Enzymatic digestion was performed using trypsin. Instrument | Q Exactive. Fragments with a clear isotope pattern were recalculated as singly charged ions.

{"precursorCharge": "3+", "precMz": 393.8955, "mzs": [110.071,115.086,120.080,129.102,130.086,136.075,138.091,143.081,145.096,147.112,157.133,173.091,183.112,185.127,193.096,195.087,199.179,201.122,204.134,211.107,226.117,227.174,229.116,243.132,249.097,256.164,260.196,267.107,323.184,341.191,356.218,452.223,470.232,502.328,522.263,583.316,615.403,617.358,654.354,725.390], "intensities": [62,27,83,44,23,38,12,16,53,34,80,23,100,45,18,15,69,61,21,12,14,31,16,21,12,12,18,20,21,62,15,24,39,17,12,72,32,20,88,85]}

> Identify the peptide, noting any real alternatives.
{"EVILAAIEHGK": "confident, 99%"}

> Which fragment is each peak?
immonium H (110.07), int AA-CO (115.09), y1-H2O (129.10), y1-NH3 (130.09), int AA (143.08), y1 (147.11), int LA-CO (157.13), int LA (185.13), int HG (195.09), int IL-CO (199.18), a2 (201.12), y2 (204.13), b2-H2O (211.11), int IL (227.17), b2 (229.12), int IE (243.13), int EH-H2O (249.10), int LAA (256.16), int EH (267.11), y3 (341.19), y4-H2O (452.22), y4 (470.23), y5 (583.32), y6 (654.35), y7 (725.39)

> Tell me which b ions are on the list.
b2.

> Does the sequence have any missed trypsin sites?
No, none.

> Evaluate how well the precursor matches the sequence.
Error -1.1 ppm vs. calculated m/z 393.8959.

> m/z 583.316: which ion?
Ion y5 is the peak at m/z 583.316: the last 5 residues (IEHGK), charge 1+.